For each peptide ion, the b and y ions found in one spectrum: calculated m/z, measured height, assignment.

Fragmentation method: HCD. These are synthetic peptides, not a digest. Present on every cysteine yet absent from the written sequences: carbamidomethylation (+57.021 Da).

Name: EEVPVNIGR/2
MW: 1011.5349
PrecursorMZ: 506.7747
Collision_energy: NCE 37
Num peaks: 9
175.119 6 y(1)
232.140 5 y(2)
259.092 38 b(2)
328.198 21 y(6)++
345.224 5 y(3)
459.267 29 y(4)
558.336 19 y(5)
655.389 100 y(6)
754.457 9 y(7)

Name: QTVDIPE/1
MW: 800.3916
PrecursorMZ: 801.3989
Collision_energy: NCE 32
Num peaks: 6
230.114 30 b(2)
245.113 71 y(2)
329.182 11 b(3)
358.197 7 y(3)
444.209 100 b(4)
557.293 22 b(5)

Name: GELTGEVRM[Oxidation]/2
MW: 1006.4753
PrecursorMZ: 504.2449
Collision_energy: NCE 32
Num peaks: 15
166.053 9 y(1)
187.071 59 b(2)
300.155 16 b(3)
304.147 1 y(5)++
322.154 9 y(2)
354.671 4 y(6)++
401.203 11 b(4)
411.213 3 y(7)++
421.223 26 y(3)
458.225 1 b(5)
550.265 13 y(4)
607.287 94 y(5)
708.334 100 y(6)
821.419 24 y(7)
842.437 3 b(8)

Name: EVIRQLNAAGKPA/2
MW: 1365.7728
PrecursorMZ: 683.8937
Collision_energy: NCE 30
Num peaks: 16
187.108 100 y(2)
229.118 4 b(2)
315.203 6 y(3)
372.224 6 y(4)
427.248 5 b(7)++
462.767 7 b(8)++
498.303 4 b(4)
514.298 3 y(6)
590.844 10 b(11)++
639.370 16 b(12)++
739.446 8 b(6)
853.489 9 b(7)
924.526 18 b(8)
995.563 62 b(9)
1052.585 52 b(10)
1180.680 56 b(11)

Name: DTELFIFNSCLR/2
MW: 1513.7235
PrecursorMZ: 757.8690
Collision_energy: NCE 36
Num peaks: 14
175.119 18 y(1)
217.082 21 b(2)
288.203 5 y(2)
346.124 55 b(3)
448.234 5 y(3)
459.209 23 b(4)
535.266 15 y(4)
606.277 6 b(5)
649.309 32 y(5)
796.377 100 y(6)
909.461 88 y(7)
1056.530 90 y(8)
1169.614 19 y(9)
1298.656 3 y(10)

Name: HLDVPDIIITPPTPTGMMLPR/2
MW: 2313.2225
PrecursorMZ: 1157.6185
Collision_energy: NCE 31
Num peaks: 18
251.150 48 b(2)
272.172 6 y(2)
366.177 49 b(3)
465.246 79 b(4)
677.325 10 b(6)
790.409 17 b(7)
902.459 6 y(8)
903.493 19 b(8)
1016.578 12 b(9)
1100.559 9 y(10)
1117.625 15 b(10)
1197.612 100 y(11)
1298.660 36 y(12)
1411.744 30 y(13)
1524.828 28 y(14)
1637.912 13 y(15)
1752.939 5 y(16)
1849.991 61 y(17)

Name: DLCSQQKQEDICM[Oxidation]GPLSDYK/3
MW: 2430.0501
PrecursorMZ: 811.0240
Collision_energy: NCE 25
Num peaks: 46
147.113 13 y(1)
229.118 27 b(2)
310.176 46 y(2)
361.690 5 y(6)++
389.149 41 b(3)
425.203 24 y(3)
463.718 12 y(8)++
476.181 7 b(4)
494.729 8 b(8)++
512.235 56 y(4)
543.733 71 y(9)++
559.251 19 b(9)++
600.275 21 y(10)++
604.240 11 b(5)
616.764 81 b(10)++
657.789 8 y(11)++
673.306 30 b(11)++
722.310 4 y(12)++
722.372 40 y(6)
732.298 18 b(6)
753.322 17 b(12)++
779.393 100 y(7)
786.339 3 y(13)++
826.839 10 b(13)++
850.387 30 y(14)++
855.350 12 b(14)++
860.393 9 b(7)
903.876 3 b(15)++
914.416 20 y(15)++
926.429 62 y(8)
960.418 7 b(16)++
978.445 10 y(16)++
988.452 11 b(8)
1003.934 5 b(17)++
1021.962 71 y(17)++
1086.459 99 y(9)
1101.977 53 y(18)++
1117.494 27 b(9)
1199.543 13 y(10)
1232.521 46 b(10)
1314.570 15 y(11)
1345.605 34 b(11)
1443.613 5 y(12)
1505.636 4 b(12)
1571.672 2 y(13)
1709.693 3 b(14)

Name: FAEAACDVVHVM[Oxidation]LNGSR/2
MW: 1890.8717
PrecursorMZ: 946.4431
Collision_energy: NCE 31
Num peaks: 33
175.119 9 y(1)
219.113 77 b(2)
262.151 6 y(2)
319.172 14 y(3)
348.155 66 b(3)
419.193 49 b(4)
433.215 27 y(4)
465.235 14 y(8)++
490.230 27 b(5)
514.769 10 y(9)++
546.299 23 y(5)
650.260 9 b(6)
693.335 56 y(6)
701.832 25 y(12)++
737.350 24 y(13)++
765.287 25 b(7)
772.869 33 y(14)++
792.403 47 y(7)
837.390 30 y(15)++
864.356 22 b(8)
872.909 13 y(16)++
929.462 100 y(8)
963.424 20 b(9)
1028.531 54 y(9)
1100.483 42 b(10)
1127.599 23 y(10)
1199.551 35 b(11)
1242.626 35 y(11)
1346.587 6 b(12)
1402.657 44 y(12)
1459.671 8 b(13)
1473.694 28 y(13)
1544.731 18 y(14)

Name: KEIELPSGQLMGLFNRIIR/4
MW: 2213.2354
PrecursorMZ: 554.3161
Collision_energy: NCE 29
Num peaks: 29
175.119 5 y(1)
258.145 2 b(2)
355.708 2 b(6)++
371.229 6 b(3)
373.887 2 y(9)+++
399.224 2 b(7)++
409.753 3 y(6)++
411.581 2 y(10)+++
454.268 1 y(11)+++
466.295 3 y(7)++
491.764 4 b(9)++
494.806 55 y(8)++
500.271 18 b(4)
534.636 43 y(14)+++
548.306 5 b(10)++
560.326 100 y(9)++
572.331 2 y(15)+++
613.356 54 b(5)
616.868 73 y(10)++
653.040 1 y(17)+++
680.898 16 y(11)++
709.408 24 y(12)++
710.408 8 b(6)
752.924 28 y(13)++
797.440 6 b(7)
801.451 15 y(14)++
854.462 3 b(8)
982.520 10 b(9)
1095.604 2 b(10)